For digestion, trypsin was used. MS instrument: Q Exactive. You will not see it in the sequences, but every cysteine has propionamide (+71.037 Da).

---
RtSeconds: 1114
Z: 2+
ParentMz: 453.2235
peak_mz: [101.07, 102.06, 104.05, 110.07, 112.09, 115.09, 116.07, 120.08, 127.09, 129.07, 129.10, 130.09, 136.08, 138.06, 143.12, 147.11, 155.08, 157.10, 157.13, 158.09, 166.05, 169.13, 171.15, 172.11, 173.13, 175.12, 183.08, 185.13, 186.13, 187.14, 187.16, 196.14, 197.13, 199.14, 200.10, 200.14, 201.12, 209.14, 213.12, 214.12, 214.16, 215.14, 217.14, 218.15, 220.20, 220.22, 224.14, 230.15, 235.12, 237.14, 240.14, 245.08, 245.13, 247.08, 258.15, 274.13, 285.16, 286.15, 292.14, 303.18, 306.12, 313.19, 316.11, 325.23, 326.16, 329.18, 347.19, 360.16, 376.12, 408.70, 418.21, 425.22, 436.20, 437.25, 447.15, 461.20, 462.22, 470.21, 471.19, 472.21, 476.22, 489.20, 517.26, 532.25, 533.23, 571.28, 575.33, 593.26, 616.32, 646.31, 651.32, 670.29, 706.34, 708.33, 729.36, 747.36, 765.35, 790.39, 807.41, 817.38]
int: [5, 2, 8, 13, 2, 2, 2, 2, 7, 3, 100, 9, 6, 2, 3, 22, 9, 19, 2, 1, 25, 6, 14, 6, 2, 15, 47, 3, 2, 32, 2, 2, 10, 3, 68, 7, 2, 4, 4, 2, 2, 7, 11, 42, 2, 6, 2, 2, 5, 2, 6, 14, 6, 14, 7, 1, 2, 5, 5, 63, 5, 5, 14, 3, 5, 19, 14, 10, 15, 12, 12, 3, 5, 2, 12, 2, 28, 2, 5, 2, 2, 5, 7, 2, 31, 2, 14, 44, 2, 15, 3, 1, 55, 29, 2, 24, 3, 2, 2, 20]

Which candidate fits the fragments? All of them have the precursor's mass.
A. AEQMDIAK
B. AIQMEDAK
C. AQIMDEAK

The answer is C. For the b and y ions, the match counts are 2 for A, 6 for B and 8 for C.

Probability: 99%
Ion assignments:
* 147.11 = y1
* 218.15 = y2
* 347.19 = y3
* 462.22 = y4
* 593.26 = y5
* 706.34 = y6
* 200.10 = b2
* 313.19 = b3
* 129.10 = y1-H2O
* 130.09 = y1-NH3
* 200.14 = y2-H2O
* 201.12 = y2-NH3
* 329.18 = y3-H2O
* 817.38 = y7-NH3
* 408.70 = y7-H2O²⁺
* 183.08 = b2-NH3
* 670.29 = b6-H2O
* 172.11 = a2
* 316.11 = int DEA
* 360.16 = int IMD
* 376.12 = int MDE
* 447.15 = int MDEA
* 489.20 = int IMDE
* 101.07 = immonium Q
* 102.06 = immonium E
* 104.05 = immonium M